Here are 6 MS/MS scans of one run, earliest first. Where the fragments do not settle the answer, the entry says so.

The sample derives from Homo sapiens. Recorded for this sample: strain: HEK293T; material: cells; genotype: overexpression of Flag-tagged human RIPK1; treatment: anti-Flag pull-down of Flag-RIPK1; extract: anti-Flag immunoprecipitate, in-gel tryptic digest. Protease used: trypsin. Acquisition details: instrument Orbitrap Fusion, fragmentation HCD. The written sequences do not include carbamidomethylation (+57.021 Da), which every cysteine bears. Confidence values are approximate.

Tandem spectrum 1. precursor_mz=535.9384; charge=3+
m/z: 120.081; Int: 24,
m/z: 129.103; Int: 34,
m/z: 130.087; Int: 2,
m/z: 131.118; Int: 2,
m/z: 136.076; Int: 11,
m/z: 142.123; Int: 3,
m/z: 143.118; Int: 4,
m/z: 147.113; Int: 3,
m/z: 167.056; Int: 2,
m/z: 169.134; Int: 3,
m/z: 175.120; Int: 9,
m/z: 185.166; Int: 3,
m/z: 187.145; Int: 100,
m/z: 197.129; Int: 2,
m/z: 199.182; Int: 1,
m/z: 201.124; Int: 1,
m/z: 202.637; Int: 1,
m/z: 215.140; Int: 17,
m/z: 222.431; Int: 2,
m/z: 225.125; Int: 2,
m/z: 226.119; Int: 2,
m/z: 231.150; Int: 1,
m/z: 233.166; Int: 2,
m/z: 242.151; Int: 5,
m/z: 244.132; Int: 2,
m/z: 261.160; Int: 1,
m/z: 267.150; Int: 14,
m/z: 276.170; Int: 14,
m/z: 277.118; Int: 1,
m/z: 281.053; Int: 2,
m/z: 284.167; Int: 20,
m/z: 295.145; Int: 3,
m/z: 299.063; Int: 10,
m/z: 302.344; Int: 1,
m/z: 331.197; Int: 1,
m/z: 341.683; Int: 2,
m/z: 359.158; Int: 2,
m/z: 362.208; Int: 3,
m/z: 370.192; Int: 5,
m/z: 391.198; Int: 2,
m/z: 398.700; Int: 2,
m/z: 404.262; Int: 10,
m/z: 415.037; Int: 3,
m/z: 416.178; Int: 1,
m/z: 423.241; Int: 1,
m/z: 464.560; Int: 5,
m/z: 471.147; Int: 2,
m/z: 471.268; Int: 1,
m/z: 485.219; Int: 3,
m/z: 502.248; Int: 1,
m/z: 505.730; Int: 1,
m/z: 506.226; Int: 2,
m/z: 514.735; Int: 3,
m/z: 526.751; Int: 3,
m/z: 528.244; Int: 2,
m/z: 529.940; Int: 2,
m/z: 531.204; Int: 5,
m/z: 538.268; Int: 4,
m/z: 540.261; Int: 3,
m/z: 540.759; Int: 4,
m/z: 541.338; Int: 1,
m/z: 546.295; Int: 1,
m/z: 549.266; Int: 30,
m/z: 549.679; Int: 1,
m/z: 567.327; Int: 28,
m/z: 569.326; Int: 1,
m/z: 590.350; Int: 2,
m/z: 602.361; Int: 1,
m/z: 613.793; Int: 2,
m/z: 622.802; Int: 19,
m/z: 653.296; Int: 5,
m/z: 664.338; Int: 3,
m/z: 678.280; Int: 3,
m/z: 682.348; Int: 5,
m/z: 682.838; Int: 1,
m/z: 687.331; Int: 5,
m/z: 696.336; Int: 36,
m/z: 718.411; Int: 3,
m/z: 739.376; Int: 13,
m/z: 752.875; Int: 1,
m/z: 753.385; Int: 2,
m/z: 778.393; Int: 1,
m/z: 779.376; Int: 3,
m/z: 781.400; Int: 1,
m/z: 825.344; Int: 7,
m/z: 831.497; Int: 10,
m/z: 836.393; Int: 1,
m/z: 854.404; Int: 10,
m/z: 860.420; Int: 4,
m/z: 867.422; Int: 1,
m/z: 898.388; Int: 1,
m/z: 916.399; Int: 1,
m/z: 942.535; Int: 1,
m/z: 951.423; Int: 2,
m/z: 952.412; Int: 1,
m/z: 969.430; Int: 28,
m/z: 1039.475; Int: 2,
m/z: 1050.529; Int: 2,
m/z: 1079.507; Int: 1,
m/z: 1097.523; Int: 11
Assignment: TIFFKDDGN[Deamidated]YKTR
Reliability: confident
Alternative assignments: -
Chemical formula: C73H108N18O23
Mass error: +6.2 ppm
Assigned peaks:
  175.12 y1
  276.17 y2
  404.26 y3
  202.64 y3++
  567.33 y4
  284.17 y4++
  682.35 y5
  341.68 y5++
  739.38 y6
  370.19 y6++
  854.40 y7
  969.43 y8
  485.22 y8++
  1097.52 y9
  549.27 y9++
  622.80 y10++
  696.34 y11++
  464.56 y11+++
  752.88 y12++
  215.14 b2
  362.21 b3
  867.42 b7
  1039.48 b9
  664.34 y5-H2O
  836.39 y7-H2O
  951.42 y8-H2O
  952.41 y8-NH3
  1079.51 y9-H2O
  540.26 y9-H2O++
  540.76 y9-NH3++
  613.79 y10-H2O++
  687.33 y11-H2O++
  197.13 b2-H2O
  187.15 a2
  233.17 internal IF-CO
  261.16 internal IF
  267.15 internal FF-CO
  295.15 internal FF
  359.16 internal KDD
  391.20 internal FKD
  416.18 internal KDDG
  423.24 internal FFK
  506.23 internal FKDD
  538.27 internal FFKD
  120.08 F immonium
  136.08 Y immonium

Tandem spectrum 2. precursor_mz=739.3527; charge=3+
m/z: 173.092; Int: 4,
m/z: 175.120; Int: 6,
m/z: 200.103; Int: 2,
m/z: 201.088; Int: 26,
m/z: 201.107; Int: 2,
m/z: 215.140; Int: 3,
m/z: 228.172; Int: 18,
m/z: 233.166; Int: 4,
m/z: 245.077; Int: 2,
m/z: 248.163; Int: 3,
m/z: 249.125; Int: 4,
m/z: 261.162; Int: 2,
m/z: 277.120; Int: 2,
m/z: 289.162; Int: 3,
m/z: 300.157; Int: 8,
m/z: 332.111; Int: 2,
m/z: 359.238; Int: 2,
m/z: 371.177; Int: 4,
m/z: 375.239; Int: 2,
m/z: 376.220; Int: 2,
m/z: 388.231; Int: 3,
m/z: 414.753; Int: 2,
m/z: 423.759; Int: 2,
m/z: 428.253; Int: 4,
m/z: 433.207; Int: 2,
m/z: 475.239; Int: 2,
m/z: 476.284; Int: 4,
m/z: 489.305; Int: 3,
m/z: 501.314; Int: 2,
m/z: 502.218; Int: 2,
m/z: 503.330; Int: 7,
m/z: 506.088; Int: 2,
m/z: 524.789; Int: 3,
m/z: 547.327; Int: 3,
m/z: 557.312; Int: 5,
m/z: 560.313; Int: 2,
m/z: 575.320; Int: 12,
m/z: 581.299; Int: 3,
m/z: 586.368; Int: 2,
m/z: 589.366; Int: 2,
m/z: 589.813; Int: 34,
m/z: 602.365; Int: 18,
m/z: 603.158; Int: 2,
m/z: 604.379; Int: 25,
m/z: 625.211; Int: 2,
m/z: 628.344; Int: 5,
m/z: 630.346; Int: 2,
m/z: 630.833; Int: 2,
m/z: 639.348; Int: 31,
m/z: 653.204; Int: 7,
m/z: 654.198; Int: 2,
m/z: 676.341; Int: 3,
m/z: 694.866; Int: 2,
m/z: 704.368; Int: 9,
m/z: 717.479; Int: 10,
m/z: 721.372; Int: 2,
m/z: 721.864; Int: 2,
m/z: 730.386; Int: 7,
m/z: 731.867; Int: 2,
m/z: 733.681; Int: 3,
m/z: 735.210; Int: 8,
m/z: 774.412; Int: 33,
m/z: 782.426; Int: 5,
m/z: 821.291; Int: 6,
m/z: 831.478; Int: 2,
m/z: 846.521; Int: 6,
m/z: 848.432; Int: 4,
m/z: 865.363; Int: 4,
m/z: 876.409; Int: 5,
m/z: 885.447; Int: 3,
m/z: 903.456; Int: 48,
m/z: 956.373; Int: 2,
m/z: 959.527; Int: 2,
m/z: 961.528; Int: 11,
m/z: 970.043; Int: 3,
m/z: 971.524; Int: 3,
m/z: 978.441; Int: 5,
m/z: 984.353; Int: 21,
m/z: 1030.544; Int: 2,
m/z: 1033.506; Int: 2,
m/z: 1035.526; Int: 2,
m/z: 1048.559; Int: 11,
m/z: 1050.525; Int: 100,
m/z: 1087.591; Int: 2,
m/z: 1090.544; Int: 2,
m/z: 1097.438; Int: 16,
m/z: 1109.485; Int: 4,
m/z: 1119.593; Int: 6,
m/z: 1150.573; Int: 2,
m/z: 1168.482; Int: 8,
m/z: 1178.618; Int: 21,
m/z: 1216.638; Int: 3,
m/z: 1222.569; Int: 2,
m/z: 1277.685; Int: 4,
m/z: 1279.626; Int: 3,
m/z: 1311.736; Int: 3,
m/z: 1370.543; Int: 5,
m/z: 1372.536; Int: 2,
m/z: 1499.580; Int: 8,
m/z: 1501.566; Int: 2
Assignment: CN[Ammonia-loss]EEHPAYLASDEITTVRK
Reliability: likely
Alternative assignments: -
Assigned peaks:
  503.33 y4
  604.38 y5
  359.24 y6++
  423.76 y7++
  961.53 y8
  1048.56 y9
  524.79 y9++
  1119.59 y10
  560.31 y10++
  782.43 y14++
  653.20 b5
  821.29 b7
  984.35 b8
  1097.44 b9
  1168.48 b10
  1370.54 b12
  1499.58 b13
  586.37 y5-H2O
  414.75 y7-H2O++
  1030.54 y9-H2O
  625.21 a5
  733.68 p-NH3+++
  332.11 internal SDE

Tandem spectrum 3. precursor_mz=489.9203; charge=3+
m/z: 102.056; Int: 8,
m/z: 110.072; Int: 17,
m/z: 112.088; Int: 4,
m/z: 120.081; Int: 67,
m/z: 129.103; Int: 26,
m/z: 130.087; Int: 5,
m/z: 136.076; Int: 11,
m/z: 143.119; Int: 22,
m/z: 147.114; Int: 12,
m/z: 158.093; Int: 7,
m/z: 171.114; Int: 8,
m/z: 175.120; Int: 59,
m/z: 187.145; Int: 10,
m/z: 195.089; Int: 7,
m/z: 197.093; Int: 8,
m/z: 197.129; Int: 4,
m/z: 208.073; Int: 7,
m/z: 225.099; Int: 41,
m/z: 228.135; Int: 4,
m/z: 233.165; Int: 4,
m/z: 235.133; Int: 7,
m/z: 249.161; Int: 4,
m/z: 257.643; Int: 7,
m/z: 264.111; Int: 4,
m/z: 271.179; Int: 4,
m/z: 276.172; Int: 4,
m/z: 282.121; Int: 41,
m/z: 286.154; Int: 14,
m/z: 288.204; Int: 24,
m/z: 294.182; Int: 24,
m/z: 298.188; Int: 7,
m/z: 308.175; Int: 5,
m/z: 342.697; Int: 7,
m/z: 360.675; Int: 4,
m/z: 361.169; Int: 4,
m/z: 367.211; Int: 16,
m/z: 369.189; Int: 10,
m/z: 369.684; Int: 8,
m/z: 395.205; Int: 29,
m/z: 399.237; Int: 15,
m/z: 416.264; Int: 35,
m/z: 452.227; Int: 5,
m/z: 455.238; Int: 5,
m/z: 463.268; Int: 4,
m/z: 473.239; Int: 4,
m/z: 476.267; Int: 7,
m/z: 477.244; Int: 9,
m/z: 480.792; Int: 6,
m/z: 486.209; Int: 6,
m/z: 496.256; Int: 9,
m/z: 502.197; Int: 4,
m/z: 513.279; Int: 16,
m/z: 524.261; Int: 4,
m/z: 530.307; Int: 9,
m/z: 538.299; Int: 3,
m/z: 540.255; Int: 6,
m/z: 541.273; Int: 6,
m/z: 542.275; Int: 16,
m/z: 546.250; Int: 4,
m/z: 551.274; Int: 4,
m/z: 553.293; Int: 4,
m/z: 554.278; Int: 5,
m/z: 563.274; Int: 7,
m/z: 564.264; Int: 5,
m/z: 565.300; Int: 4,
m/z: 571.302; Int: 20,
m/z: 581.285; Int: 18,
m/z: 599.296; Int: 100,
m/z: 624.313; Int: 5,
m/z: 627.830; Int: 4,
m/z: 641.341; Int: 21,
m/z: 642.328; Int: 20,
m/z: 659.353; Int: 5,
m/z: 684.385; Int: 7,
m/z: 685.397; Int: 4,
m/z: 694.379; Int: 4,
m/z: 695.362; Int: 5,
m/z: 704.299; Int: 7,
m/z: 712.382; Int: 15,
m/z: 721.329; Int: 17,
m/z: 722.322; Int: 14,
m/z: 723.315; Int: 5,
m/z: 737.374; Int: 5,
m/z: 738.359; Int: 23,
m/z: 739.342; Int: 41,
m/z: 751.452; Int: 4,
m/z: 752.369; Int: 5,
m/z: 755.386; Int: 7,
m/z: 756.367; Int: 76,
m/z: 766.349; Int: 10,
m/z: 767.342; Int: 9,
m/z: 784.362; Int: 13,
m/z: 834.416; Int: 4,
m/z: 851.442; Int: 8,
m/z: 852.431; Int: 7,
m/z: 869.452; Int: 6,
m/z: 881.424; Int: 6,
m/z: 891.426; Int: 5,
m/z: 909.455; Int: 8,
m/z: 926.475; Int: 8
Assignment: not identified

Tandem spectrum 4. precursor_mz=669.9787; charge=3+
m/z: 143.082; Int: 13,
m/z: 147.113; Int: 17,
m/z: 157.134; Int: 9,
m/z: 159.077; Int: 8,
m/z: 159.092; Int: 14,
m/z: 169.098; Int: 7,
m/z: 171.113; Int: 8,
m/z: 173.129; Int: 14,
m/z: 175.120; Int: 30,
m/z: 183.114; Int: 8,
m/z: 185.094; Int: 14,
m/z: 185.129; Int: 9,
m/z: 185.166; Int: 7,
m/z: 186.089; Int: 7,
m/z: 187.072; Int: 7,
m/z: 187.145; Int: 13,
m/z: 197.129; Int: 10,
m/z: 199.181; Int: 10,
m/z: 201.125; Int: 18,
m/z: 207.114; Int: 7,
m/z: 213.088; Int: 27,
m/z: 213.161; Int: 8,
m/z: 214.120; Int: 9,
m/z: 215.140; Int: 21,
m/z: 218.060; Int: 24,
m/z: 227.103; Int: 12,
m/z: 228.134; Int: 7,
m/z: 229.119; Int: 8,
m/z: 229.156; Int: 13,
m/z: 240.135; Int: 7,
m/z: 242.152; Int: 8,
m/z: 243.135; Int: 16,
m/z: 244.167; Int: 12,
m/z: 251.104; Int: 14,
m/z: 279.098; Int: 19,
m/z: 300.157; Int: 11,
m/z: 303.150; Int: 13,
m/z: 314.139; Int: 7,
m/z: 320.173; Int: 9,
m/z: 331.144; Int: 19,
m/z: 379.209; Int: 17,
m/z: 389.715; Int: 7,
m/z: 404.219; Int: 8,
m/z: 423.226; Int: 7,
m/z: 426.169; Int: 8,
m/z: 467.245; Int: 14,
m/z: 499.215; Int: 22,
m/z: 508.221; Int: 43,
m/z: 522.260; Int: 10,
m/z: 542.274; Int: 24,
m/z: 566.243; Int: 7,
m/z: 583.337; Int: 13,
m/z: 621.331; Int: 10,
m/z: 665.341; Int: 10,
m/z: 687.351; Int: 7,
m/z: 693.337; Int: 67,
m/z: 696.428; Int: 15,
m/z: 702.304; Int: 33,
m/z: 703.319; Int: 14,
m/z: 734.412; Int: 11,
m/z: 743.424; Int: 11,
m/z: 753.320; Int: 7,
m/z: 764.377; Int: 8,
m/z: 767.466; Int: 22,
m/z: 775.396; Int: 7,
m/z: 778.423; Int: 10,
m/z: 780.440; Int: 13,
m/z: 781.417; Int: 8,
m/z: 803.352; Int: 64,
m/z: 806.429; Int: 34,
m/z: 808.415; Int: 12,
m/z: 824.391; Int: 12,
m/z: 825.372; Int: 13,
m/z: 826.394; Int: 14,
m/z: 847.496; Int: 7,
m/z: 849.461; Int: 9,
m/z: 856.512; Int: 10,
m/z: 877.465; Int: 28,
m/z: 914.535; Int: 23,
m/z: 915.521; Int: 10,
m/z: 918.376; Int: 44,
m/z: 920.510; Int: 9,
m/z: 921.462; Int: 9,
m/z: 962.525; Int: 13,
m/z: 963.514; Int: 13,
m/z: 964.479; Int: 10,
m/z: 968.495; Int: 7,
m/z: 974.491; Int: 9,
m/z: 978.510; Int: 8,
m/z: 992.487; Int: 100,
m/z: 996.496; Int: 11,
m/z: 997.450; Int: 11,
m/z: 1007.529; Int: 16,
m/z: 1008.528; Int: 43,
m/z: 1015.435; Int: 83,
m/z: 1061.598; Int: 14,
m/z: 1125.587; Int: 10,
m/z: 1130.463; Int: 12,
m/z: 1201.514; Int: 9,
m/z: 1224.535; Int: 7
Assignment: YRFPELADPDTCYGFR picked at isotope +1
Reliability: confident
Alternative assignments: -
Chemical formula: C91H127N23O27S
Assigned peaks:
  175.12 y1
  379.21 y3
  542.27 y4
  702.30 y5
  803.35 y6
  918.38 y7
  1015.44 y8
  508.22 y8++
  1130.46 y9
  320.17 b2
  467.25 b3
  693.34 b5
  806.43 b6
  877.47 b7
  992.49 b8
  499.22 y8-H2O++
  303.15 b2-NH3
  665.34 a5
  778.42 a6
  849.46 a7
  157.13 internal LA-CO
  159.08 internal AD-CO
  185.09 internal DP-CO
  185.13 internal LA
  187.07 internal AD
  213.09 internal DP
  215.14 internal EL-CO
  227.10 internal PE
  243.14 internal EL
  300.16 internal LAD

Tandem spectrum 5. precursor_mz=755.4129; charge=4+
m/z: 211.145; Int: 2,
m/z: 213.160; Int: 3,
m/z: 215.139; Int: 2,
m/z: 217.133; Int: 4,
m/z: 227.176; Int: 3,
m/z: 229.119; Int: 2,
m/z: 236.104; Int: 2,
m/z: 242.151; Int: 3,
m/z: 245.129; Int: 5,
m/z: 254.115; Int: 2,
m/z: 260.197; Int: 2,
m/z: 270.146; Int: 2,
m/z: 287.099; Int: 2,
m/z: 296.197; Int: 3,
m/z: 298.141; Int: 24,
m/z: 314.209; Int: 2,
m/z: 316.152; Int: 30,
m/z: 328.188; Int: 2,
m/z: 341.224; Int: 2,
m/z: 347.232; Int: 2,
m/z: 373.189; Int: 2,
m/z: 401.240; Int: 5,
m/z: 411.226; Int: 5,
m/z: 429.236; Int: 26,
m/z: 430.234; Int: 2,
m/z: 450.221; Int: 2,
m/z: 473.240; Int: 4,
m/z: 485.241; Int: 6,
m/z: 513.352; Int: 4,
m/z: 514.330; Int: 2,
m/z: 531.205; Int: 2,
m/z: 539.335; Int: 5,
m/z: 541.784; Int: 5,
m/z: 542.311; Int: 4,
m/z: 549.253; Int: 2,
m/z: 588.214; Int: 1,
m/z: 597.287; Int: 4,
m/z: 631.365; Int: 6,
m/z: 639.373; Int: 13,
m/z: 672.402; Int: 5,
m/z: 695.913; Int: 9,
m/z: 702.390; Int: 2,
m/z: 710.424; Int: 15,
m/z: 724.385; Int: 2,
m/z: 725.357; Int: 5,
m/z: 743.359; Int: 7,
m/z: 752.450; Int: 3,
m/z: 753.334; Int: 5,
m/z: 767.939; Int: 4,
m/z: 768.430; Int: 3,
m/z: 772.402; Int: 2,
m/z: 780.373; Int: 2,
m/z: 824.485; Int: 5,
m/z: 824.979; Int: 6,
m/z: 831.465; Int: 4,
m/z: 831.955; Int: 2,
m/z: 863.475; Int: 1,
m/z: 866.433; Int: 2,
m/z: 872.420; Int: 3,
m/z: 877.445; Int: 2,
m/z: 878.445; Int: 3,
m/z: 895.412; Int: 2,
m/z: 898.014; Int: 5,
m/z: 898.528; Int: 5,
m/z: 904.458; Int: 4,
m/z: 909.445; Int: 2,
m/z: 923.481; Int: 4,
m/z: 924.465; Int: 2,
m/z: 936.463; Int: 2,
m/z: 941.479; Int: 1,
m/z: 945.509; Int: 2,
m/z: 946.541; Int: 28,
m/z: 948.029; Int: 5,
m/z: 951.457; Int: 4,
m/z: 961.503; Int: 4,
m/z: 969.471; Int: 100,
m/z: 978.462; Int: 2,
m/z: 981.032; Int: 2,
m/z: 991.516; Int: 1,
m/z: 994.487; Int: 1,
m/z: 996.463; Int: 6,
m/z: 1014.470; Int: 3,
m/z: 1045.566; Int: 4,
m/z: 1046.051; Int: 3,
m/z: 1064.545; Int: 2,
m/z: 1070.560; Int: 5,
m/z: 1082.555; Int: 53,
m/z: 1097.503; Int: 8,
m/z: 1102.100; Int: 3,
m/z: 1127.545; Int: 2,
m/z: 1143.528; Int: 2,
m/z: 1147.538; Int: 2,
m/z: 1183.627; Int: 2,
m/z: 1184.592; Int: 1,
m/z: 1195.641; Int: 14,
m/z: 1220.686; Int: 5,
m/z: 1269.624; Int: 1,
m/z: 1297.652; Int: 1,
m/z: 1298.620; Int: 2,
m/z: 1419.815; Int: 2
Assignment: LVQN[Deamidated]GTEPSSLPFLDPNARPLVPEVSIK
Reliability: probable
Alternative assignments: -
Chemical formula: C136H220N34O43
Mass error: +5.0 ppm
Assigned peaks:
  260.20 y2
  347.23 y3
  672.40 y6
  1419.82 y13
  710.42 y13++
  767.94 y14++
  824.49 y15++
  898.01 y16++
  946.54 y17++
  631.37 y17+++
  213.16 b2
  341.22 b3
  743.36 b7
  1014.47 b10
  1127.55 b11
  215.14 y4-NH3++
  328.19 y6-NH3++
  597.29 b6-NH3
  725.36 b7-H2O
  909.45 b9-H2O
  996.46 b10-H2O

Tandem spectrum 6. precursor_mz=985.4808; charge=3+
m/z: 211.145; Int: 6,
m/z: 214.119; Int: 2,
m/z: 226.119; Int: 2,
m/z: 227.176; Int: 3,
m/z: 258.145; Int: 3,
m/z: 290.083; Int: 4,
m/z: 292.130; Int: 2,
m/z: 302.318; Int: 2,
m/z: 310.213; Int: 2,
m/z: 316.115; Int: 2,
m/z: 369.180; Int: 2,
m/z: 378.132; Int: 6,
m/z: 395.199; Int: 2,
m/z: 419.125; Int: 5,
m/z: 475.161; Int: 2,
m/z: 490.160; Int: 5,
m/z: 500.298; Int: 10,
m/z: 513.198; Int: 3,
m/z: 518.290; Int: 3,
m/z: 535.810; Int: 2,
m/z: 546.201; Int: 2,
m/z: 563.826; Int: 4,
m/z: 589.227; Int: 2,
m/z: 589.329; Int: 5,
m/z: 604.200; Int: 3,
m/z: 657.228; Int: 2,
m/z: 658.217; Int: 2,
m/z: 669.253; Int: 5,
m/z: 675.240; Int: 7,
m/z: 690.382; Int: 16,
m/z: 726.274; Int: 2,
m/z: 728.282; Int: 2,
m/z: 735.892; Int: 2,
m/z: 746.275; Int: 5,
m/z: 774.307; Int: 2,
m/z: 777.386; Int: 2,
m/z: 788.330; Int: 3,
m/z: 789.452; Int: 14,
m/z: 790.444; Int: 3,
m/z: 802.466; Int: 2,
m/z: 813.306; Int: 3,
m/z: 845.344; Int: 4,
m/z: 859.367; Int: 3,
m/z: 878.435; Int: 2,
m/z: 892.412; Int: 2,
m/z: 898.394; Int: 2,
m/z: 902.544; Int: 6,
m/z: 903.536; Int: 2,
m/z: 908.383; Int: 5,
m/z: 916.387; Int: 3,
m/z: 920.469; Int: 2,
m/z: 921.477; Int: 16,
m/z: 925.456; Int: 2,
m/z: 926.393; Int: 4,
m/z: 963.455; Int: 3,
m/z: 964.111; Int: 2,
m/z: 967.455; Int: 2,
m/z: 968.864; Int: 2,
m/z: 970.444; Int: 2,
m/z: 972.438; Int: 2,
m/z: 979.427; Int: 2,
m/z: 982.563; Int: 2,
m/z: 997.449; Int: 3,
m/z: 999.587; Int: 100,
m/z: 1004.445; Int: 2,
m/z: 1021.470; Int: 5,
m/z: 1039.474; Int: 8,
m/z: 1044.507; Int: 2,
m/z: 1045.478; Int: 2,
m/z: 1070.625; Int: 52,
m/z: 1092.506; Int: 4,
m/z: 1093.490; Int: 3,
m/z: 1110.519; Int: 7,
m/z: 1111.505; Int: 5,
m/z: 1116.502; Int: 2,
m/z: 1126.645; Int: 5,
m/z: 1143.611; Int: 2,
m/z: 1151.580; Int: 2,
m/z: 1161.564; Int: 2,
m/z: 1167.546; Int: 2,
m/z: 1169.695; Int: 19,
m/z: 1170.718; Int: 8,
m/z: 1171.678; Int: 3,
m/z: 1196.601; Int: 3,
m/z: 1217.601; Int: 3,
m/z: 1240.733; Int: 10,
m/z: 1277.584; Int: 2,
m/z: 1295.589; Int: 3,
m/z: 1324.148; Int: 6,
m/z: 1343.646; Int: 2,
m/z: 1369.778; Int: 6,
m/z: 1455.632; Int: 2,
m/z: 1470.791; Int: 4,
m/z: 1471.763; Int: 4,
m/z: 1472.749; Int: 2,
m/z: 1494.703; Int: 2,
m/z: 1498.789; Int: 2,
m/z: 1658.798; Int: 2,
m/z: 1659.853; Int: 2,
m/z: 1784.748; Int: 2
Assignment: FDDYQGSLLAGQCEEAVAPLVTATIER picked at isotope +1
Reliability: confident
Alternative assignments: -
Chemical formula: C128H201N33O45S
Assigned peaks:
  518.29 y4
  589.33 y5
  690.38 y6
  789.45 y7
  902.54 y8
  999.59 y9
  500.30 y9++
  1070.63 y10
  535.81 y10++
  1169.70 y11
  1240.73 y12
  1369.78 y13
  378.13 b3
  669.25 b5
  726.27 b6
  813.31 b7
  926.39 b8
  1039.47 b9
  1110.52 b10
  1167.55 b11
  1295.59 b12
  1455.63 b13
  1784.75 b16
  982.56 y9-NH3
  908.38 b8-H2O
  1021.47 b9-H2O
  1092.51 b10-H2O
  1093.49 b10-NH3
  1277.58 b12-H2O
  898.39 a8
  211.15 internal PL
  227.18 internal LL
  258.15 internal GSL
  290.08 internal CE
  292.13 internal YQ
  310.21 internal PLV
  419.13 internal CEE
  475.16 internal GQCE
  490.16 internal CEEA